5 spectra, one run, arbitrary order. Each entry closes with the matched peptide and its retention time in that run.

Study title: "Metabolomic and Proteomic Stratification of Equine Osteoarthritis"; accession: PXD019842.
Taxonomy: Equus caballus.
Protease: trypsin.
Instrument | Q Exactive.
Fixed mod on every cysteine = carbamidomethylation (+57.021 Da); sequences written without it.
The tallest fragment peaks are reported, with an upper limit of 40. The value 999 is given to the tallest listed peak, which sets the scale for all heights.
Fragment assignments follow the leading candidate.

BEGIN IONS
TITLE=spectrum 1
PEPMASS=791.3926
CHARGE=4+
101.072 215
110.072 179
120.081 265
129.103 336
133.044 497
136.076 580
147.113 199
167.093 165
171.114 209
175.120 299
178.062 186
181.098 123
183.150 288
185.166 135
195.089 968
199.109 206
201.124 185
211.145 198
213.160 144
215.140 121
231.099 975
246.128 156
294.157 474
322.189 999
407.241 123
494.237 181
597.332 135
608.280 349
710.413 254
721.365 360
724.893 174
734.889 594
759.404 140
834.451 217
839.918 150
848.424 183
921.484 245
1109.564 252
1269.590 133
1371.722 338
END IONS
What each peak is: y1+ +R (175.12) | y2+ +F (322.19) | y4+ +GD (494.24) | y5+ +N (608.28) | y6+ +L (721.37) | y7+ +L (834.45) | y8+ +S (921.48) | y10+ +ST (1109.56) | y11+ +C (1269.59) | b2+ +GH (195.09) | b3+ +V (294.16) | b4+ +L (407.24) | b6+ +FR (710.41) | b13++ (724.89) | b15++ +SC (848.42) | b14-H2O++ (759.40) | b15-NH3++ (839.92) | a2+ (167.09) | int(PT-CO) (171.11) | int(PT-H2O) (181.10) | int(VL-CO) (185.17) | int(PT) (199.11) | int(TV) (201.12) | int(VL) (213.16) | immonium Q (101.07) | immonium H (110.07) | immonium F (120.08) | immonium C(cam) (133.04)
Putative peptide: GHVLFRPTVGQQQSCPTCSTSLLNGDFR - secure
RT (min): 54.1

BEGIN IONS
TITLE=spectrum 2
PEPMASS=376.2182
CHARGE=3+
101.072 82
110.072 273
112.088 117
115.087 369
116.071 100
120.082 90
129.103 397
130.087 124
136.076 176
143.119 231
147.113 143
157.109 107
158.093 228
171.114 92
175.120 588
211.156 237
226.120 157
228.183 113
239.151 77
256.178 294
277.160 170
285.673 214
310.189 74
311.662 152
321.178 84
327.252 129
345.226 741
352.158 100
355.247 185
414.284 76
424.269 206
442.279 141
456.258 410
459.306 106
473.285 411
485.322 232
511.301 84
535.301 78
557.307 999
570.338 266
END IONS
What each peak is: y1+ +R (175.12) | y3+ +GI (345.23) | y4+ +Q (473.29) | y5+ +P (570.34) | y5++ (285.67) | b2+ +RV (256.18) | b3+ +V (355.25) | b4+ +S (442.28) | b5+ +D (557.31) | y1-H2O+ (157.11) | y1-NH3+ (158.09) | y4-NH3+ (456.26) | y5-NH3++ (277.16) | b2-NH3+ (239.15) | b4-H2O+ (424.27) | a2+ (228.18) | a3+ (327.25) | a4+ (414.28) | int(GI-CO) (143.12) | int(GI) (171.11) | int(PQ) (226.12) | immonium Q (101.07) | immonium R-NH3 (112.09)
Putative peptide: RVVSDPQGIR - secure
RT (min): 24.7

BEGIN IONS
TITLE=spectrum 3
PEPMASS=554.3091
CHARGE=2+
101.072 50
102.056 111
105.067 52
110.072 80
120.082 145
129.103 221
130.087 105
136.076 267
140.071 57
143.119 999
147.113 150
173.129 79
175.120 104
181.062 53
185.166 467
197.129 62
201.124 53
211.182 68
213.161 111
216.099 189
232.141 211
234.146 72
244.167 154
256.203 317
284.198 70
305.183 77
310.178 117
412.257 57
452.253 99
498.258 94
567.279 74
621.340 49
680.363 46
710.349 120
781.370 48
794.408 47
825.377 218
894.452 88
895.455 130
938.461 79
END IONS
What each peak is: y1+ +K (147.11) | y2+ +S (234.15) | y3+ +A (305.18) | y4+ +F (452.25) | y5+ +D (567.28) | y6+ +L (680.36) | y7+ +N (794.41) | y8+ +T (895.46) | b2+ +LV (213.16) | y1-H2O+ (129.10) | y1-NH3+ (130.09) | a2+ (185.17) | immonium F (120.08)
Putative peptide: LVTNLDFASK - secure
RT (min): 47.0

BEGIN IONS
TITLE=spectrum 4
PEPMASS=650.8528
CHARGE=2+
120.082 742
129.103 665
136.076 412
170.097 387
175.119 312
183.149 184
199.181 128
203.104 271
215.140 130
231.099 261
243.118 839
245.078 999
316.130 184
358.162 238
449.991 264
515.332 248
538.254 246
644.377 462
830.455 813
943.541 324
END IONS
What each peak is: y1+ +R (175.12) | y4+ +LLN (515.33) | y5+ +E (644.38) | y6+ +W (830.46) | y7+ +I (943.54) | b2+ +ED (245.08) | b3+ +L (358.16) | int(WE) (316.13)
Putative peptide: EDLIWELLNR - secure
RT (min): 77.9

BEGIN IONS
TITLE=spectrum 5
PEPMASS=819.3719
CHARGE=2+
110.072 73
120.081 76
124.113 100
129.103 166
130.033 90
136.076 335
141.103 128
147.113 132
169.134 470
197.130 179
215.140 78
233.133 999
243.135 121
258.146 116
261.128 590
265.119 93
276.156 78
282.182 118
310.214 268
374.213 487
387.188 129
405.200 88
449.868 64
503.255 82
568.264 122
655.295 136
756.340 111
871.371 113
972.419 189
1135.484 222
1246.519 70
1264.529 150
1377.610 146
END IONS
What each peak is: y1+ +K (147.11) | y2+ +E (276.16) | y3+ +E (405.20) | y4+ +Y (568.26) | y5+ +S (655.30) | y6+ +T (756.34) | y7+ +D (871.37) | y8+ +T (972.42) | y9+ +Y (1135.48) | y10+ +E (1264.53) | y11+ +L (1377.61) | b2+ +M[Oxidation]L (261.13) | b3+ +L (374.21) | b4+ +E (503.26) | y1-H2O+ (129.10) | y2-H2O+ (258.15) | y3-H2O+ (387.19) | y10-H2O+ (1246.52) | b2-CH4SO+ (197.13) | b3-CH4SO+ (310.21) | a2+ (233.13) | int(LE-CO) (215.14) | int(LE) (243.14) | int(YT) (265.12) | immonium Y (136.08)
Putative peptide: M[Oxidation]LLEYTDTSYEEK - secure
RT (min): 44.9